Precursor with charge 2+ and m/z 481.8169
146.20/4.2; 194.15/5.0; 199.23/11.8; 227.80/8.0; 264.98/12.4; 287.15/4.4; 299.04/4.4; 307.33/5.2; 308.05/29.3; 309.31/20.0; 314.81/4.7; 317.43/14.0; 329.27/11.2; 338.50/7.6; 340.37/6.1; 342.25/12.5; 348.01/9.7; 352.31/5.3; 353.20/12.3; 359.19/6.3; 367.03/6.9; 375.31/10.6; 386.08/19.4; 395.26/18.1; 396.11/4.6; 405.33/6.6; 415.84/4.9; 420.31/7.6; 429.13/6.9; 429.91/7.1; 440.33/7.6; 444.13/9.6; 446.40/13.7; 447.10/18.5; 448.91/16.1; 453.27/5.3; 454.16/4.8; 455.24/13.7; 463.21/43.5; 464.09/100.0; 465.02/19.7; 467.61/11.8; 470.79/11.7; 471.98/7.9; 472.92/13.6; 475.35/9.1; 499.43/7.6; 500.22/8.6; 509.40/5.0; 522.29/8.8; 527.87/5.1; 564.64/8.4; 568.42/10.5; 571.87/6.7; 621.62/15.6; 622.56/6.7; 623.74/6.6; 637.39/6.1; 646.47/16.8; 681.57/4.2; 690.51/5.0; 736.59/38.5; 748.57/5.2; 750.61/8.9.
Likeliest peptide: IIDLIIPR(+10.01)
Estimated probability: 98%
Alternative assignments: n/a
Error: -0.8 ppm
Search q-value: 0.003
Measured neutral mass: 961.619 Da
Annotation: 395.26 = y3, 621.62 = y5, 736.59 = y6, 342.25 = b3, 455.24 = b4, 568.42 = b5, 681.57 = b6, 199.23 = a2, 472.92 = p-18(2+), 396.11 = y3 iso1, 622.56 = y5 iso1

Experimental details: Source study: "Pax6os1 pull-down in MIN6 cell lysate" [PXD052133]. The sample was prepared from Mus musculus. Conditions of this sample: strain: MIN6; material: cell lysate; treatment: RNA pull-down; bait: Pax6os1 (heavy) mixed with Slc16a1 3' UTR control (light). Proteolysis: trypsin. The peptide ions were fragmented by CID; the mass spectrometer was Orbitrap Fusion. MS2 resolution: low (0.5 m/z tolerance).